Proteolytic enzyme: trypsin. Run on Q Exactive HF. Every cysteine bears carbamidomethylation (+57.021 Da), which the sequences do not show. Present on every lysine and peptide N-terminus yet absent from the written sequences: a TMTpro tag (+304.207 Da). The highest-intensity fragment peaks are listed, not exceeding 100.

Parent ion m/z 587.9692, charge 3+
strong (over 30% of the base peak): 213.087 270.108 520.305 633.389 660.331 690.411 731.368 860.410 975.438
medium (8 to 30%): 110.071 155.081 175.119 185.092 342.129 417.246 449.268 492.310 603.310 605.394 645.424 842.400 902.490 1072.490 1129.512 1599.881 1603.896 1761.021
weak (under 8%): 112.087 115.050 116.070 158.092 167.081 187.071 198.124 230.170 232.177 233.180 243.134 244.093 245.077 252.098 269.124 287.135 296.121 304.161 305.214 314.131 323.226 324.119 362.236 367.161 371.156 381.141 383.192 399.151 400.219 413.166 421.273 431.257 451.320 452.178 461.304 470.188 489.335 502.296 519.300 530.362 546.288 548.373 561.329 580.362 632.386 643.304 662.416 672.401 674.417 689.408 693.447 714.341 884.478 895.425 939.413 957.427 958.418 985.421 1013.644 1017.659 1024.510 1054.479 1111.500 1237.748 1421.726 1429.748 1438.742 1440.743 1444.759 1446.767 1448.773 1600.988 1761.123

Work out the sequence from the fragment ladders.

The precursor ion at m/z 587.9692 carries charge 3+, so its neutral mass is 1760.886 Da.

In the y series, reading runs from the C-terminus and begins at water plus a proton (19.018):
y1 175.119: +156.101 = R
y2 304.161: +129.042 = E
y3 417.246: +113.085 = L/I
y4 546.288: +129.042 = E
y5 603.310: +57.022 = G
y6 660.331: +57.021 = G
y7 731.368: +71.037 = A
y8 860.410: +129.042 = E
y9 975.438: +115.028 = D
y10 1072.490: +97.052 = P
y11 1129.512: +57.022 = G
From the last y ion to the whole peptide (MH+): 632.38 = a gap that this step does not resolve

Beginning at a proton (1.007), read the b ions from the N-terminus:
b1 362.236: +361.229 = G with the terminal +304.21
b2 449.268: +87.032 = S
b3 520.305: +71.037 = A
b4 633.389: +113.084 = L/I
b5 690.411: +57.022 = G
b7 902.490: +212.079 = a mass that would fit D + P

The peptide assignment is GSALGPDEAGGELER, for which the calculated mass is 1760.887 Da. The mass differences alone cannot distinguish L from I.

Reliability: high
Labelled peaks: y6 = 660.331, b3 = 520.305, b5 = 690.411, y7 = 731.368, b4 = 633.389, y9 = 975.438, y8 = 860.410, int. PD = 213.087, int. GPD = 270.108, b2 = 449.268, y1 = 175.119, y10 = 1072.490, a3 = 492.310, y8-H2O = 842.400, y5 = 603.310, a4 = 605.394, int. PDE = 342.129, y11 = 1129.512, y3 = 417.246, int. GP = 155.081, int. PD-CO = 185.092, b7 = 902.490, int. GPDE = 399.151, b3-H2O = 502.296, int. GGE = 244.093, b1 = 362.236, y4 = 546.288, y2-NH3 = 287.135, y9-H2O = 957.427, y2 = 304.161, intact tag = 305.214, y3-NH3 = 400.219, b2-H2O = 431.257, int. DE = 245.077, a2 = 421.273, y10-H2O = 1054.479, y6-NH3 = 643.304, y11-H2O = 1111.500, int. LGPD = 383.192, int. PDEA = 413.166, int. PDE-H2O = 324.119, b7-H2O = 884.478, y9-NH3 = 958.418, y1-NH3 = 158.092, int. EL = 243.134, int. GE = 187.071, y7-NH3 = 714.341, int. GG = 115.050, b5-H2O = 672.401, a5 = 662.416, immonium R-NH3 = 112.087, int. PDEAG = 470.188